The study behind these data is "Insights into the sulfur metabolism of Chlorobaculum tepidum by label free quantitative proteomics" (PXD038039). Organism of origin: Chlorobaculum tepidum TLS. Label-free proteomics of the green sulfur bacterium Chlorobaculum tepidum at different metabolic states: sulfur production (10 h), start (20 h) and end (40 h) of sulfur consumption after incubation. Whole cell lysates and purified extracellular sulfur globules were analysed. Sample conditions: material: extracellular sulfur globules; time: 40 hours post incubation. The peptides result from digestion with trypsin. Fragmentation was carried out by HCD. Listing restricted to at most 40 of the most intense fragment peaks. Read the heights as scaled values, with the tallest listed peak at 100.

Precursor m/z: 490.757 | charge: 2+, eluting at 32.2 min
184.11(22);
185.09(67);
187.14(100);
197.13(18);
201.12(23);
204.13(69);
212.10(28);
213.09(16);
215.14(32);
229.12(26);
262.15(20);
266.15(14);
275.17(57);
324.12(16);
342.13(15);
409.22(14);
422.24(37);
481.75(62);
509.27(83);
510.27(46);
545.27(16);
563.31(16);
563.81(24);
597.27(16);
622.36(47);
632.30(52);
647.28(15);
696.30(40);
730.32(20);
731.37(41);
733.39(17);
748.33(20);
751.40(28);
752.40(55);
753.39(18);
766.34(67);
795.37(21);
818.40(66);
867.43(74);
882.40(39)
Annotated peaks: [(204.13, "y2 +GK"), (275.17, "y3 +A"), (422.24, "y4 +F"), (509.27, "y5 +S"), (622.36, "y6 +L"), (751.40, "y7 +E"), (733.39, "y7-18"), (212.10, "b2-18"), (213.09, "b2-17"), (342.13, "b3-17"), (481.75, "precursor-18^2+")]
Best match: QTELSFAGK (confidence 0.99)
Chemical formula: C43H69N11O15
Monoisotopic mass: 979.4975 Da
Bond coverage: 6 of 8
Measured neutral mass: 979.499 Da
Order not shown by the fragments: Q1-T2, G8-K9